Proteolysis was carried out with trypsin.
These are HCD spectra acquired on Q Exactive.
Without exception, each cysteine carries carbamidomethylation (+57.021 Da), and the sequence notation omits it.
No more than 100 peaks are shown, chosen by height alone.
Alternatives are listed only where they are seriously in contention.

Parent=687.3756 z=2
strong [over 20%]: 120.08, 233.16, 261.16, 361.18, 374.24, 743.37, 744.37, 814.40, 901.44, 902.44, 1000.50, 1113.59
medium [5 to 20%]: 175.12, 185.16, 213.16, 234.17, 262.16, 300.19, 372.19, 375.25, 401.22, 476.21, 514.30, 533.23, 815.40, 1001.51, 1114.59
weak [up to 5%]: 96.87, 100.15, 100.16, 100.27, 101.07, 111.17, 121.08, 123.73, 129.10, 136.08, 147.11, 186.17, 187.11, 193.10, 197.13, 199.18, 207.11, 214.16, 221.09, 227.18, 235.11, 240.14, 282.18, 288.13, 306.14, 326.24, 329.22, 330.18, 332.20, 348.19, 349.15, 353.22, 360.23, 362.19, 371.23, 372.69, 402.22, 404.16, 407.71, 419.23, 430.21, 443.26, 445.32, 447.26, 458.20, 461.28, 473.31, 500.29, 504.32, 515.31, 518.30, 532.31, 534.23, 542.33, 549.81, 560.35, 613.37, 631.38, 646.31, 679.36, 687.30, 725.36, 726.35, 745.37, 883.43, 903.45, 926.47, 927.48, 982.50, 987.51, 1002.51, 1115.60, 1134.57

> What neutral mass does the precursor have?
1372.737 Da, found by subtracting 1.00728 from the m/z and multiplying the difference by 2.

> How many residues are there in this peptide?
13 residues in total.

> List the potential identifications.
FILVSAPIGN[+0.9840]GER
Chance of being right: 99%

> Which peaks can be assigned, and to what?
y9+ 901.44; y7+ 743.37; b2+ 261.16; a2+ 233.16; b3+ 374.24; y3+ 361.18; y10+ 1000.50; y11+ 1113.59; y9+ iso1 902.44; Imm-F 120.08; y8+ 814.40; y7+ iso1 744.37; y10+ iso1 1001.51; int LV-CO 185.16; y11+ iso1 1114.59; b2+ iso1 262.16; int LV 213.16; y1+ 175.12; b3+ iso1 375.25; y5+ 533.23; y7++ 372.19; y8+ iso1 815.40; a2+ iso1 234.17; y4+ 476.21; int LVS 300.19; int API 282.18; y4-H2O+ 458.20; b4+ 473.31; int IL 227.18; y9+ iso2 903.45; y7-NH3+ 726.35; y3+ iso1 362.19; y6+ 646.31; y7+ iso2 745.37; y11+ iso2 1115.60; y7-H2O+ 725.36; y10+ iso2 1002.51; int VS 187.11; int ILV 326.24; int LVSA 371.23; y9-H2O+ 883.43; b5-H2O+ 542.33; b6+ 631.38; int LV-CO iso1 186.17; b5+ 560.35; b6-H2O+ 613.37; int IL-CO 199.18; Imm-F iso1 121.08; y8++ 407.71; y10-H2O+ 982.50; y7++ iso1 372.69; y5+ iso1 534.23